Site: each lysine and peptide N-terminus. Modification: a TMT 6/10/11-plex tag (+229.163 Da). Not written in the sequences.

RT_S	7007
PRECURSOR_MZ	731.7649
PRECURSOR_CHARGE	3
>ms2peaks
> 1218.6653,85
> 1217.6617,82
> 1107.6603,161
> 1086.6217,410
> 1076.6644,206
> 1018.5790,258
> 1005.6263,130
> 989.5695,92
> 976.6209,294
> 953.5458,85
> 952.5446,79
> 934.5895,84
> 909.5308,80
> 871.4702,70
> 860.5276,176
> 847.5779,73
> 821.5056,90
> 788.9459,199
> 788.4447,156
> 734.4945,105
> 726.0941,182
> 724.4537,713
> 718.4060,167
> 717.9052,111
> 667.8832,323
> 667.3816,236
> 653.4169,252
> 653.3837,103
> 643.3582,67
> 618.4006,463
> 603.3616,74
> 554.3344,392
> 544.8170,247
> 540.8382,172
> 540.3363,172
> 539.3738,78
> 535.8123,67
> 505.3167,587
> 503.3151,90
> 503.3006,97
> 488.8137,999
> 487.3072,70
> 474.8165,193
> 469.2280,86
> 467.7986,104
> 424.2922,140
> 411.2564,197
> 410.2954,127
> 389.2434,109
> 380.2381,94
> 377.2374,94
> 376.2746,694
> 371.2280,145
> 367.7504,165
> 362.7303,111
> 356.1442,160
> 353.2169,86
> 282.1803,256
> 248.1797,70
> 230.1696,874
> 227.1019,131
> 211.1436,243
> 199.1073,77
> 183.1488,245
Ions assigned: [(376.2746, "y1 +K"), (505.3167, "y2 +E"), (618.4006, "y3 +L"), (860.5276, "y5 +EL"), (989.5695, "y6 +E"), (1086.6217, "y7 +P"), (1217.6617, "y8 +M"), (377.2374, "b1 +F"), (734.4945, "b2 +K"), (367.7504, "b2++"), (847.5779, "b3 +I"), (424.2922, "b3++"), (976.6209, "b4 +E"), (488.8137, "b4++"), (1107.6603, "b5 +M"), (554.3344, "b5++"), (667.3816, "b7++ +PE"), (788.4447, "b9++ +EL"), (487.3072, "y2-H2O"), (726.0941, "parent-NH3+++"), (199.1073, "PE-CO internal"), (227.1019, "PE internal"), (356.1442, "PEE internal"), (469.2280, "PEEL internal"), (230.1696, "intact tag"), (667.8832, "b7++ M+1"), (788.9459, "b9++ M+1"), (1218.6653, "y8 M+1")]
First choice: FKIEMPEELLEK (prob. 0.99)
Molecular formula: C93[13C]12H172N17[15N]3O27S; Share of listed intensity explained: 58%; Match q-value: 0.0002; From protein: Trehalose 6-phosphate phosphatase (Tppl, Q9VM18); Location: 108-119; Observed mass: 2192.273 Da

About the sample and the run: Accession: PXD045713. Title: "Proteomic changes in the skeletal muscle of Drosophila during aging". The sample was obtained from Drosophila melanogaster. Experimental condition: run type: fraction series; strain: w1118; material: thorax (skeletal muscle), male; mixed conditions: age 1 week and 8 weeks; fraction: 1. Proteins were digested with trypsin. Acquired on Orbitrap Fusion with HCD.